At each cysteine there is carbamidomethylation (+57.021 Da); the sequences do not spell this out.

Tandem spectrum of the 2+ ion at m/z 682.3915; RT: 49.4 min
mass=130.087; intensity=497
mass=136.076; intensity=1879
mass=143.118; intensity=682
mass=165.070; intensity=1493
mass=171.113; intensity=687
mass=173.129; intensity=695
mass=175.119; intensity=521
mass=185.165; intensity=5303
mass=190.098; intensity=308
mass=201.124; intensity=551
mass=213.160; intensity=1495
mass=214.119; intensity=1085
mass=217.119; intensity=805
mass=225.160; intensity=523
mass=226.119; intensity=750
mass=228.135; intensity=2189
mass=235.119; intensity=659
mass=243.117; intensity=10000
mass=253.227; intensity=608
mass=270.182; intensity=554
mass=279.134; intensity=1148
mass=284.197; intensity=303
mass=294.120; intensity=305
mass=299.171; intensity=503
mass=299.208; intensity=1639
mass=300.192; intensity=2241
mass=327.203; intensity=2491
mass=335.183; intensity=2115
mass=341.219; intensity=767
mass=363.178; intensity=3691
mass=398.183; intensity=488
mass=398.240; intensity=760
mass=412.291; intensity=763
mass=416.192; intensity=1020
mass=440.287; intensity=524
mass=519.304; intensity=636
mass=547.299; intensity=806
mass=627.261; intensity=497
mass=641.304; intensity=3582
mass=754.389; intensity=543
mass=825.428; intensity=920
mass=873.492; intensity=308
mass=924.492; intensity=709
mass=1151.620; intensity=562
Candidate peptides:
1. IVGGLVALPGAHPY	0.99
Mods: none
Molecular formula: C65H102N16O16
Matched intensity: 55%
Cleavages seen: 9 of 13
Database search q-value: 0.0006
Protein: Coagulation factor XII (F12, F7DGR1)
Protein's organism: Equus caballus
Precursor neutral mass: 1362.768 Da
Specificity: one end was not made by the enzyme
Annotation: {"imm. Y": 136.076, "a2": 185.165, "b2": 213.160, "internal-VGG": 214.119, "internal-PGA": 226.119, "internal-GGL": 228.135, "b3": 270.182, "y2": 279.134, "internal-LVA": 284.197, "a4": 299.208, "b4": 327.203, "internal-GLVA": 341.219, "internal-PGAH": 363.178, "y3-H2O": 398.183, "a5": 412.291, "y3": 416.192, "b5": 440.287, "y6": 641.304, "y7": 754.389, "y8": 825.428, "y9": 924.492, "y12": 1151.620}

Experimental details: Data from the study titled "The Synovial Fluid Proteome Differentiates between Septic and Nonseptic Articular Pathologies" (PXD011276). Origin (species): Equus caballus. Conditions of this sample: material: synovial fluid; health: osteoarthritis; extract: ProteoMiner low-abundance protein enrichment, on-bead tryptic digest. Proteins were proteolysed with trypsin. Instrument of acquisition: Q Exactive.